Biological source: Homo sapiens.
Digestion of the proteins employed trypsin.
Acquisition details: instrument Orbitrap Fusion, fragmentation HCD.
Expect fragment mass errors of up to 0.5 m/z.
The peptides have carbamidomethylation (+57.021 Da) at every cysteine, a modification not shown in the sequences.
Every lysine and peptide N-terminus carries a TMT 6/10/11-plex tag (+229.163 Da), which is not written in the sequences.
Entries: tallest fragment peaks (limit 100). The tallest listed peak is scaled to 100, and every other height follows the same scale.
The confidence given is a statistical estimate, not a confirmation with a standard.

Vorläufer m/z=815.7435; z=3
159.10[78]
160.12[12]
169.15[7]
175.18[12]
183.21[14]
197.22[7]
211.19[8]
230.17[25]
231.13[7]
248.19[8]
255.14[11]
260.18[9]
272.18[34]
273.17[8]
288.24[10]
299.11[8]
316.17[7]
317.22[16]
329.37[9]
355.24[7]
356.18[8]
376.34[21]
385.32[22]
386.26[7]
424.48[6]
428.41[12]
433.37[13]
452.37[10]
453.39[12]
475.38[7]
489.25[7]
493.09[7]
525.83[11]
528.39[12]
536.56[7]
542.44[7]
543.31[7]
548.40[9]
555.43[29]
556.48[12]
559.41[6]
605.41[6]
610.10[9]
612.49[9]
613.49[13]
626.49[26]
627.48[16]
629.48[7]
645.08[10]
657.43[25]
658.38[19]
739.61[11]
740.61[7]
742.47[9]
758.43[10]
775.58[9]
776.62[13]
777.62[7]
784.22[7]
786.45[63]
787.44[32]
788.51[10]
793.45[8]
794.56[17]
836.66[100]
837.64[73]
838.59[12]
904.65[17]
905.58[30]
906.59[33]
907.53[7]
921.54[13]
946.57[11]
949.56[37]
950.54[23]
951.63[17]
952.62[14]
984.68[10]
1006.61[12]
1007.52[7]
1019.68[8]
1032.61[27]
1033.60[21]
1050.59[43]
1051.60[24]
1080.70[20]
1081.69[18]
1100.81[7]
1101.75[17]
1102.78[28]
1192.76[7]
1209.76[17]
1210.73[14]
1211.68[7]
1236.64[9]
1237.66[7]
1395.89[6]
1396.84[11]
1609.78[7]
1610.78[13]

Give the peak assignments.
imm W	159.10
y1	175.18
y2	272.18
b1	317.22
y3	385.32
b6^2	475.38
b3	528.39
y5	555.43
y5 M+1	556.48
y11^2	605.41
y6	626.49
a4	629.48
b4	657.43
y7	739.61
a5	758.43
b5	786.45
b5 M+1	787.44
y8	836.66
a6	921.54
b6	949.56
b6 M+1	950.54
b7-H2O	1032.61
b7	1050.59
b7 M+1	1051.60
y10	1080.70
y11-NH3	1192.76
y11	1209.76
y11 M+1	1210.73
b8	1236.64
b8 M+1	1237.66
y12	1395.89
b11	1609.78

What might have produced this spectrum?
SPNEEYTWEEDPLAGIIPR
Confidence in the match: almost certain, 99%

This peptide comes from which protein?
Kinesin-like protein KIF11 (KIF11, P52732), residues 120 to 138.

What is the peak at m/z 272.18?
The peak at m/z 272.18 is y2: the last 2 residues (PR), charge 1+.

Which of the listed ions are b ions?
b1, b3, b4, b5, b6, b7, b8 and b11.